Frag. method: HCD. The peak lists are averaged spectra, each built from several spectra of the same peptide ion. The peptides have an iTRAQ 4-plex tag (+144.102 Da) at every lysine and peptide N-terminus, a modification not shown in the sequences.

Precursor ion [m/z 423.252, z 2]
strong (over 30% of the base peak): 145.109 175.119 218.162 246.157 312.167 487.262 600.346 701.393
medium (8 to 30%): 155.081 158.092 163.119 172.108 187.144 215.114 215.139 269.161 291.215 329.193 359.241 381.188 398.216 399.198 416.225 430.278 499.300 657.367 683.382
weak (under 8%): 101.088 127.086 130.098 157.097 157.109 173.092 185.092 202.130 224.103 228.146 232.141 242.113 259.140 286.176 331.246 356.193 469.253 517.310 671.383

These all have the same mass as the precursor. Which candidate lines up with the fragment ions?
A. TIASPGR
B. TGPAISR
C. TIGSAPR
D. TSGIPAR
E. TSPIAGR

The answer is A.

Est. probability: 99%
Peak annotations: 175.12 y1; 232.14 y2; 329.19 y3; 416.23 y4; 487.26 y5; 600.35 y6; 246.16 b1; 359.24 b2; 430.28 b3; 517.31 b4; 671.38 b6; 157.11 y1-18; 158.09 y1-17; 215.11 y2-17; 312.17 y3-17; 398.22 y4-18; 399.20 y4-17; 469.25 y5-18; 499.30 b4-18; 218.16 a1; 331.25 a2; 127.09 int PG-28; 155.08 int PG; 157.10 int SP-28; 185.09 int SP; 224.10 int SPG-18; 242.11 int SPG; 145.11 cleaved tag